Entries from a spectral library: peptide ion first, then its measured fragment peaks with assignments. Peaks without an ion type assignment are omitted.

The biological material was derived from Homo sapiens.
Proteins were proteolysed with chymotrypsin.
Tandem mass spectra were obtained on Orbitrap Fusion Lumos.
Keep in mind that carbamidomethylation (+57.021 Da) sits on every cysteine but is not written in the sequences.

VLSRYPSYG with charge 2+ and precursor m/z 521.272
<peaks>
136.076 71 = imm Y
185.093 4 = PS internal
185.165 60 = a2
213.160 19 = b2
239.103 27 = y2
402.221 4 = b7²⁺
423.191 8 = y4
456.294 6 = b4
619.360 13 = b5
742.355 4 = y6
775.446 14 = a7
785.430 28 = b7-H2O
803.442 51 = b7
811.371 6 = y7-H2O
829.385 100 = y7
942.471 28 = y8
</peaks>
Match confidence: 99%